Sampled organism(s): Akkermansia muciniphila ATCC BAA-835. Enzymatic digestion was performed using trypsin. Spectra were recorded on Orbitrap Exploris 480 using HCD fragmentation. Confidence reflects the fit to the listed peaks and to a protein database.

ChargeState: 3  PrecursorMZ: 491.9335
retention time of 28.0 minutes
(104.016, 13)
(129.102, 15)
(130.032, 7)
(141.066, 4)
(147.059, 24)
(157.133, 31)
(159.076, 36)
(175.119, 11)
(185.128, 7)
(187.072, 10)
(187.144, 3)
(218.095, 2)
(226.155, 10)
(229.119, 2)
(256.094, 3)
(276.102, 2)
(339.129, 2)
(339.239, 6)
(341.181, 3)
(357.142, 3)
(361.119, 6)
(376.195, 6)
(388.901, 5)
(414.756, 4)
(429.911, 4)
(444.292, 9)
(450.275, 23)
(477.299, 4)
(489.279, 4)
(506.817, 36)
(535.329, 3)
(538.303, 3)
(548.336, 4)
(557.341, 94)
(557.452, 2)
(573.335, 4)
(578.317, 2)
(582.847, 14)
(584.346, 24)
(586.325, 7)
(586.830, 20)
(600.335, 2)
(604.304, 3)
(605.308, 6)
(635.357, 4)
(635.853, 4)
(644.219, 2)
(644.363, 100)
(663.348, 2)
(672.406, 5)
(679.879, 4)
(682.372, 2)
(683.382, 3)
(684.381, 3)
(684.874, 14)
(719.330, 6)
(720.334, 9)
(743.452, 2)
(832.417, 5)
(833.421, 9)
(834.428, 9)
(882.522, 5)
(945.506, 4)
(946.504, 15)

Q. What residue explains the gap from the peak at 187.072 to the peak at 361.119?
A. The gap comes to 174.047. The residue that fits is cysteine (C) with propionamide, residue mass 174.046.

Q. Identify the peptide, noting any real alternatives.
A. DAC(pam)TIARVEGIVR (probable)

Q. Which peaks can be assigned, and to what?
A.
| m/z | ion |
|---|---|
| 175.119 | y1 |
| 444.292 | y4 |
| 573.335 | y5 |
| 672.406 | y6 |
| 414.756 | y7++ |
| 450.275 | y8++ |
| 506.817 | y9++ |
| 557.341 | y10++ |
| 644.363 | y11++ |
| 429.911 | y11+++ |
| 679.879 | y12++ |
| 187.072 | b2 |
| 361.119 | b3 |
| 882.522 | y8-NH3 |
| 548.336 | y10-H2O++ |
| 635.357 | y11-H2O++ |
| 635.853 | y11-NH3++ |
| 159.076 | a2 |
| 157.133 | int(IA-CO) |
| 185.128 | int(IA) |
| 229.119 | int(VE) |
| 276.102 | int(C(pam)T) |